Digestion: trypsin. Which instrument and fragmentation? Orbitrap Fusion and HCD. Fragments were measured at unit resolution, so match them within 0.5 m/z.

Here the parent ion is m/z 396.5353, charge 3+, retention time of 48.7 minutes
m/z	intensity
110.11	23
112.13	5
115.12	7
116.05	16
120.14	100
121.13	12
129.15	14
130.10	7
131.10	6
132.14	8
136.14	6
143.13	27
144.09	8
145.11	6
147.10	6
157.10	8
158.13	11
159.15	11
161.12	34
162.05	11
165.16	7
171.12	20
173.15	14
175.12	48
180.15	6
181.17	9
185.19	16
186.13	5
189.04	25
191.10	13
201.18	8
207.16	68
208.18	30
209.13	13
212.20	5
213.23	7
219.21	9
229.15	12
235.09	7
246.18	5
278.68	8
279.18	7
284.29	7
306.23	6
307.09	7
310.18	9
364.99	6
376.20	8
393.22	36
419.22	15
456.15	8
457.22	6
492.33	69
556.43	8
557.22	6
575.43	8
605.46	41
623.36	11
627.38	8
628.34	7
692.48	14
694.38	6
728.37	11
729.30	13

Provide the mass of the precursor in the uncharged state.
The expression (m/z − 1.00728) × 3 evaluates to 1186.584 Da.

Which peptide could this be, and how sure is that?
SFQPTAHLMR, 0.99

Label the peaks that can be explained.
120.14 = imm F | 207.16 = a2 | 175.12 = y1 | 110.11 = imm H | 419.22 = y3 | 728.37 = y6 | 158.13 = y1-17 | 278.68 = y4^2+ | 376.20 = b7-18^2+ | 157.10 = y1-18 | 556.43 = y4 | 627.38 = y5 | 235.09 = b2 | 364.99 = y6^2+ | 306.23 = y2